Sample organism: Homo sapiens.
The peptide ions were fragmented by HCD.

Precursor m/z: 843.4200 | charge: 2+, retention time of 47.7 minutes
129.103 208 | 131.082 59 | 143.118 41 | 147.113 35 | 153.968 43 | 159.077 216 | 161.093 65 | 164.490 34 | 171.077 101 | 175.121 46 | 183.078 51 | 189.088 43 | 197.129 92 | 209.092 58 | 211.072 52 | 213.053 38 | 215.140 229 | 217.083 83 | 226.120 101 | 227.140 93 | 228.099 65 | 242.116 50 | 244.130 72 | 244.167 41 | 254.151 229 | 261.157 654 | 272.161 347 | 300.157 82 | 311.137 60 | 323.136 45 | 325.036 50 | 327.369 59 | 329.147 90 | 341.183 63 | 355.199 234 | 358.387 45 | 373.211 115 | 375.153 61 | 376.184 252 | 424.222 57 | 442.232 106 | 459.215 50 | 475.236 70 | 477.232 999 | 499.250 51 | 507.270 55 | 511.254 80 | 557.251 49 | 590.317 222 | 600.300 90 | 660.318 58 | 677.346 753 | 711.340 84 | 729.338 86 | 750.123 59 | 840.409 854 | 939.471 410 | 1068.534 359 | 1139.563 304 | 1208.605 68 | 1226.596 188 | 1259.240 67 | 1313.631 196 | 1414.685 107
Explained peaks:
129.103: y1-H2O
131.082: a2
147.113: y1
159.077: b2
161.093: int(TS-CO)
171.077: int(TS-H2O)
189.088: int(TS)
197.129: int(LT-H2O)
215.140: int(LT)
217.083: int(TD)
244.130: y2-NH3
244.167: a3
254.151: b3-H2O
261.157: y2
272.161: b3
300.157: int(AEV)
355.199: b4-H2O
373.211: b4
375.153: int(SSAE)
376.184: y3
442.232: b5-H2O
459.215: y4-H2O
477.232: y4
590.317: y5
600.300: b7-H2O
660.318: y6-NH3
677.346: y6
729.338: b8-H2O
840.409: y7
939.471: y8
1068.534: y9
1139.563: y10
1226.596: y11
1313.631: y12
1414.685: y13
What it could be: {"TGLTSSAEVYSITDNK": 0.99}
Explained intensity: 82%
Protein's organism: Homo sapiens
Observed mass: 1684.825 Da